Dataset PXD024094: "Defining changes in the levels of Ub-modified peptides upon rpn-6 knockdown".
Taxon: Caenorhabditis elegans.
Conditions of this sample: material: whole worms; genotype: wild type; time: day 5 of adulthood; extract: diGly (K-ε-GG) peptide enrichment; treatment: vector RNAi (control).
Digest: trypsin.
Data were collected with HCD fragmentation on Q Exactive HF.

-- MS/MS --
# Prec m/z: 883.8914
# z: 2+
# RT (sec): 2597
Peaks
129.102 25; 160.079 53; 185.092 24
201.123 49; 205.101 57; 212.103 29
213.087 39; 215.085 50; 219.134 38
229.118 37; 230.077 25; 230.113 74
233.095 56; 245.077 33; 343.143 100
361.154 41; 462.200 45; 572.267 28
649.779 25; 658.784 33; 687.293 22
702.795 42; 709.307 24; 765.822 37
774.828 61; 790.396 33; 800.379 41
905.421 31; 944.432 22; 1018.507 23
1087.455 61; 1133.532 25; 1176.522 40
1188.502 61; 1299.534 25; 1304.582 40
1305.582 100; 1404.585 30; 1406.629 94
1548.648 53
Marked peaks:
m/z 219.134: y2 +LS
m/z 790.396: y7
m/z 905.421: y8 +D
m/z 1018.507: y9 +L
m/z 1133.532: y10 +D
m/z 1305.582: y12 +GD
m/z 1406.629: y13 +T
m/z 233.095: b2 +MT
m/z 361.154: b3 +Q
m/z 462.200: b4 +T
m/z 1176.522: b11
m/z 1304.582: b12 +Q
m/z 1548.648: b14 +ED
m/z 774.828: b14++
m/z 201.123: y2-H2O
m/z 215.085: b2-H2O
m/z 343.143: b3-H2O
m/z 765.822: b14-H2O++
m/z 205.101: a2
m/z 212.103: internal TQ-H2O
m/z 229.118: internal DL
m/z 230.113: internal TQ
m/z 245.077: internal ED
Sequences that fit: {"MTQTGDDLDKAQEDLS": "very strong"}
PTMs: none | Bonds covered: 10 of 15 | From protein: Tropomyosin isoforms a/b/d/f (lev-11, Q22866) | Location: 50-65 | Organism: Caenorhabditis elegans | Precursor neutral mass: 1765.768 Da | Termini: one end was not made by the enzyme